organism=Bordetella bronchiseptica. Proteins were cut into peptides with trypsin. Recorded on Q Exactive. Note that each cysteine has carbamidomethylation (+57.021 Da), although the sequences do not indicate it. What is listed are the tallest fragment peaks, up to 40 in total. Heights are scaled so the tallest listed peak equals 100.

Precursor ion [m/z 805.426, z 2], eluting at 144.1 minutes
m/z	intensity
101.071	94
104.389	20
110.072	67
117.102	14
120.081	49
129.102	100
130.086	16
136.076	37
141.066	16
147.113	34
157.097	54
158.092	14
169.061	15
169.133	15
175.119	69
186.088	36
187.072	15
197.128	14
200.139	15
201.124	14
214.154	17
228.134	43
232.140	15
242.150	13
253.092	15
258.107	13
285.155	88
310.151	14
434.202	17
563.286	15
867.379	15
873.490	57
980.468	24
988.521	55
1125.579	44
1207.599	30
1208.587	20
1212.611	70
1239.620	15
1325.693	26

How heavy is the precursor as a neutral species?
M = (m/z − 1.00728) × 2 = 1608.837 Da.

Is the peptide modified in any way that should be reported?
Negative.

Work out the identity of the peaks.
175.12 [y1], 873.49 [y7], 988.52 [y8], 1125.58 [y9], 1212.61 [y10], 1325.69 [y11], 157.10 [b2], 285.16 [b3], 158.09 [y1-NH3], 129.10 [a2], 186.09 [internal GQ], 200.14 [internal VQ-CO], 201.12 [internal LS], 214.15 [internal QL-CO], 228.13 [internal VQ], 242.15 [internal QL], 253.09 [internal HD], 101.07 [imm. Q], 110.07 [imm. H]

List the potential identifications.
GVQLSHDGQLWTIR 99%

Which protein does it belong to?
AMP-binding enzyme (L490_0926, A0ABR4RGJ8), residues 165 to 178.

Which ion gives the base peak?
The ion a2 gives the peak at m/z 129.102; it corresponds to the first 2 residues (GV), charge 1+, minus CO.

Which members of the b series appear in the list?
b2 and b3.